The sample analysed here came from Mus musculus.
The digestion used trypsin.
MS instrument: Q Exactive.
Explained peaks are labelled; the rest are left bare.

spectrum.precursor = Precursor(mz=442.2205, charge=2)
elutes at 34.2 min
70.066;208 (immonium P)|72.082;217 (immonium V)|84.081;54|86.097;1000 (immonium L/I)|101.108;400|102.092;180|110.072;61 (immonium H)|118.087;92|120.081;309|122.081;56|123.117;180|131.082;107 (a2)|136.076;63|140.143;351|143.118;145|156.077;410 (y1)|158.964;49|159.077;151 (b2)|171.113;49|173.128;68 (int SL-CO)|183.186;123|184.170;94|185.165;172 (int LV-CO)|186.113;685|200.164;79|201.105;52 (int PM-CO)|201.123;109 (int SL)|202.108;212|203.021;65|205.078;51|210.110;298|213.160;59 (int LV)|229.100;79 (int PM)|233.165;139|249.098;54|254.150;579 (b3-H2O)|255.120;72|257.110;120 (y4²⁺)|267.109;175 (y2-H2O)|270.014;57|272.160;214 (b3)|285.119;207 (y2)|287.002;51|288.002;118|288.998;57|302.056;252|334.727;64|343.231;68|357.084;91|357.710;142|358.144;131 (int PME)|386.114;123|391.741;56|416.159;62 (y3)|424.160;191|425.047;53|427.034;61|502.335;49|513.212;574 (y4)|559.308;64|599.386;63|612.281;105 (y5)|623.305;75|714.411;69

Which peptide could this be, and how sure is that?
ASLVPMEH
Probability: 99%

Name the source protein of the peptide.
SPARC-like protein 1 (Sparcl1, P70663), residues 604 to 611.

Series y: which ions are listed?
y1, y2, y3, y4 and y5.

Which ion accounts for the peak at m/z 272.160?
The peak at m/z 272.160 is assigned to b3, which represents the first 3 residues (ASL), charge 1+.